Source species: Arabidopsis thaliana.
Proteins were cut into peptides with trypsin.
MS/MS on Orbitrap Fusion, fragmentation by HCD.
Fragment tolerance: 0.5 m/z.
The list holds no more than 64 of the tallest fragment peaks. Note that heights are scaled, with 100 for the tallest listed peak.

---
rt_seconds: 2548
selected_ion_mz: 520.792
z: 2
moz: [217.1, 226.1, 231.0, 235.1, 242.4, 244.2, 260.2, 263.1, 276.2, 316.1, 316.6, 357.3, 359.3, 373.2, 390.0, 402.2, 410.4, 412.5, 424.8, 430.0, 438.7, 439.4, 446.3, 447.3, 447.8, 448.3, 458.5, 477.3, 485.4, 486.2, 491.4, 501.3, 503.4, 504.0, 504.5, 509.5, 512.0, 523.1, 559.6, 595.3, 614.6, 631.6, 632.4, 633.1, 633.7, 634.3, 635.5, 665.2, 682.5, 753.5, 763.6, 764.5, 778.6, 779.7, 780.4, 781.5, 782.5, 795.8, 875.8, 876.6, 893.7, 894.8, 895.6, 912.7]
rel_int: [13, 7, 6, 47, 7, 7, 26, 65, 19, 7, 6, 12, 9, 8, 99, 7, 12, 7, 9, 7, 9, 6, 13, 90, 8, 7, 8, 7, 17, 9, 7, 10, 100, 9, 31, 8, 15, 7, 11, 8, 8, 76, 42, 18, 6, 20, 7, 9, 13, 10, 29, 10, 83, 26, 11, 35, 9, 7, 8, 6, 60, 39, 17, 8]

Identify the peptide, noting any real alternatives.
FDFKGSVLK 99%

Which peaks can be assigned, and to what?
235.1 → a2
242.4 → y2-H2O
260.2 → y2
263.1 → b2
316.6 → y6²⁺
359.3 → y3
390.0 → y7²⁺
410.4 → b3
446.3 → y4
447.3 → y8²⁺
485.4 → y5-H2O
503.4 → y5
512.0 → precursor-H2O²⁺
595.3 → b5
614.6 → y6-NH3
631.6 → y6
682.5 → b6
763.6 → b7-H2O
778.6 → y7
779.7 → y7 M+1
781.5 → b7
782.5 → b7 M+1
893.7 → y8
894.8 → y8 M+1